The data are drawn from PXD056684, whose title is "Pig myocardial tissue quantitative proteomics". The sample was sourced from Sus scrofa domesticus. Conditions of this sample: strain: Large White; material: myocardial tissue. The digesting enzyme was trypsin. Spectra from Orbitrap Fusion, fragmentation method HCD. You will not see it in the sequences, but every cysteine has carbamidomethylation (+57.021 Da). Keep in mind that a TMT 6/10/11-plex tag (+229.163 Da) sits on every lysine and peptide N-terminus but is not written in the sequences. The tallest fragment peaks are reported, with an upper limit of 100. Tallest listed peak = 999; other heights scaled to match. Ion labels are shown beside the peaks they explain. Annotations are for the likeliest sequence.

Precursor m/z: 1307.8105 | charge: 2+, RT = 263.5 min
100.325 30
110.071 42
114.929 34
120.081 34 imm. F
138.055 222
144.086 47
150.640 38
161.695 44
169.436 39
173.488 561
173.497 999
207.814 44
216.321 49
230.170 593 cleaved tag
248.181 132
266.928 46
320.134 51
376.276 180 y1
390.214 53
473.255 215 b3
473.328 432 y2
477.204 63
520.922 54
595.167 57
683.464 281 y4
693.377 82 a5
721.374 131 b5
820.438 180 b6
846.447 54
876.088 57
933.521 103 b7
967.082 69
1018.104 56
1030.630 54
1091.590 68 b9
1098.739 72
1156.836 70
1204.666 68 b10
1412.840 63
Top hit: AGDTFVLSAISILGKPLPK - near certain
Modifications: only the fixed ones; Molecular formula: C114[13C]12H211N24[15N]3O31; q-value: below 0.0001; Neutral mass: 2613.606 Da